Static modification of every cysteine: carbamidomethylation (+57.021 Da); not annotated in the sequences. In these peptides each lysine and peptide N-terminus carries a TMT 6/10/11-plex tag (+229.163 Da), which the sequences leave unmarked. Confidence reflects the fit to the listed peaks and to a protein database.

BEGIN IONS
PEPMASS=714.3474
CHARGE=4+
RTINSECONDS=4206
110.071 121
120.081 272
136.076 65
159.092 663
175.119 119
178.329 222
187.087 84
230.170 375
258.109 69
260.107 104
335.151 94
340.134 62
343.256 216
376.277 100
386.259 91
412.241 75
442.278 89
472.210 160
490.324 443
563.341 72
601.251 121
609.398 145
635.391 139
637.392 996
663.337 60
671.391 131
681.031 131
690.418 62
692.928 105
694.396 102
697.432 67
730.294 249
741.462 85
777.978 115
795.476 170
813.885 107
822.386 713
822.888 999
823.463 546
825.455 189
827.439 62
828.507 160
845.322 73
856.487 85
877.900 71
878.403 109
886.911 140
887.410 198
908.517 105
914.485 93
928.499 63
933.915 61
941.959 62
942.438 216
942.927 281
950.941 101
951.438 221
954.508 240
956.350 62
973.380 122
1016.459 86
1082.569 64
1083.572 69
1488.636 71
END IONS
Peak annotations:
| m/z | ion |
|---|---|
| 175.119 | y1 |
| 335.151 | y2 |
| 472.210 | y3 |
| 601.251 | y4 |
| 730.294 | y5 |
| 845.322 | y6 |
| 973.380 | y7 |
| 822.386 | y11^2+ |
| 886.911 | y12^2+ |
| 950.941 | y13^2+ |
| 1016.459 | y14^2+ |
| 343.256 | b1 |
| 490.324 | b2 |
| 637.392 | b3 |
| 954.508 | b5 |
| 1082.569 | b6 |
| 956.350 | y7-17 |
| 877.900 | y12-18^2+ |
| 878.403 | y12-17^2+ |
| 609.398 | a3 |
| 258.109 | internal-QE |
| 260.107 | internal-MQ |
| 671.391 | internal-PKTD |
| 914.485 | internal-PKTDQD |
| 110.071 | imm(H) |
| 120.081 | imm(F) |
| 159.092 | imm(W) |
| 230.170 | whole tag |
| 822.888 | y11^2+ iso1 |
| 887.410 | y12^2+ iso1 |
| 951.438 | y13^2+ iso1 |
| 1083.572 | b6 iso1 |
Top candidate: LFFWMQEPKTDQDEEHCR
Match confidence: 0.99
Also possible: n/a
PTMs: only the fixed ones
Mass error: -0.5 ppm
Matched intensity: 66%
Cleavages seen: 14 of 17
Source protein: Proteasomal ubiquitin receptor ADRM1 (ADRM1, Q16186)
Neutral mass: 2853.360 Da
Stretches of unproven order: P8-D11

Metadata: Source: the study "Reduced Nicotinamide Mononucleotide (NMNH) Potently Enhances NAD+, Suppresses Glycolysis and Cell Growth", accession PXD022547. Sample: Homo sapiens. Experimental condition: material: cultured cells. Digestion protease: trypsin. MS/MS on Orbitrap Fusion Lumos, fragmentation by HCD.